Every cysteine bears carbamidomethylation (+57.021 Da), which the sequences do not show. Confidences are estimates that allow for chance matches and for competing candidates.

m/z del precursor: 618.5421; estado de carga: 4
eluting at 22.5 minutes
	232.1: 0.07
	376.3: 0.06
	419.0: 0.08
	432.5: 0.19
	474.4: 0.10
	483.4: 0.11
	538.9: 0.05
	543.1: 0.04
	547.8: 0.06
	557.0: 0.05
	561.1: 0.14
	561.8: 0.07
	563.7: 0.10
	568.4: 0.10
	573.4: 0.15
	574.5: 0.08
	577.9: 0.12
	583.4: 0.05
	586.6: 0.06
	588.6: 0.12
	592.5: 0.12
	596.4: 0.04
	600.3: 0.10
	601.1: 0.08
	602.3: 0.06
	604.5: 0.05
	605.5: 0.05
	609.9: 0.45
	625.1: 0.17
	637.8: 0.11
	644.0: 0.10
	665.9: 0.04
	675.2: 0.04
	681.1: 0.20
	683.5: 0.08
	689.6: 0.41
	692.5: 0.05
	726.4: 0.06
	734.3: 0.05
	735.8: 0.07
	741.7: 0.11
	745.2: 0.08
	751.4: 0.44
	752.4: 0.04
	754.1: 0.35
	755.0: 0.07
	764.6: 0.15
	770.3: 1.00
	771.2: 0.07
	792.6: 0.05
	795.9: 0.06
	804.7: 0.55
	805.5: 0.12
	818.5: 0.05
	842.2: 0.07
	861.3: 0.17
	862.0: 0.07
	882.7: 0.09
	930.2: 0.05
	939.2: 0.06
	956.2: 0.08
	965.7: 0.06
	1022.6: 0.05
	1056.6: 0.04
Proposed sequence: YGGQHAHLTEEQRQQFEAEGR
Probability correct: 0.99
Competing matches: none close
Mass error: +0.8 ppm
Bonds covered: 9 of 20
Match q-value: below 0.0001
Stretches of unproven order: G2-H5, A6-H7, Q12-Q15, F16-E19, G20-R21
Interpreted peaks: y(2) at 232.1, b(7)^2+ at 376.3, b(9)^2+ at 483.4, b(10)^2+ at 547.8, y(5) or y(9)^2+ at 561.1, b(6)-18 at 596.4, y(10)^2+ at 625.1, b(16)^3+ or y(16)-18^3+ at 637.8, y(16)^3+ at 644.0, y(11)^2+ or y(17)^3+ at 689.6, b(7)-17 at 734.3, b(7) at 751.4, b(7) 13C at 752.4, y(12)^2+ at 754.1, y(20)^3+ at 770.3, y(13)^2+ at 804.7, y(14)^2+ at 861.3, b(15)^2+ at 882.7, b(16)^2+ or y(16)-18^2+ at 956.2

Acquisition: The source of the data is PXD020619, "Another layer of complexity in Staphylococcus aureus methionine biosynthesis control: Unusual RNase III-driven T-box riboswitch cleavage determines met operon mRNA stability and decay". Taxon: Staphylococcus aureus subsp. aureus str. Newman. The peptides come from proteins digested with trypsin. MS2 fragmentation method: CID. Expect fragment mass errors of up to 0.5 m/z.